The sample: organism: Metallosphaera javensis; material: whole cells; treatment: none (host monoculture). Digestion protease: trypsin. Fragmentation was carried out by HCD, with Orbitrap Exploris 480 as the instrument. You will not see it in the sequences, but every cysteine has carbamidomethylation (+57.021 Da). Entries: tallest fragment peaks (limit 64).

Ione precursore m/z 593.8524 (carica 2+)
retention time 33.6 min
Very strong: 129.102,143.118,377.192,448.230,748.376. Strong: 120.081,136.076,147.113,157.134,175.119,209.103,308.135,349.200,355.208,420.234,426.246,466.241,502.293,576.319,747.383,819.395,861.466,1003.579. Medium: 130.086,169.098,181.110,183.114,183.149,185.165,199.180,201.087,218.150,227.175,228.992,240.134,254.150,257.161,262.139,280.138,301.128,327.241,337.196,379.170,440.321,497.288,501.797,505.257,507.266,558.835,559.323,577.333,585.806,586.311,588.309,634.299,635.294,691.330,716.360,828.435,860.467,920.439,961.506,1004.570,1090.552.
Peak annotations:
mz,ion
175.12,y1
505.26,y4
634.30,y5
747.38,y6
860.47,y7
501.80,y8²⁺
327.24,b3
440.32,b4
157.13,a2
Possible sequences:
1. AIK(me)IIEAMQR	low, 40%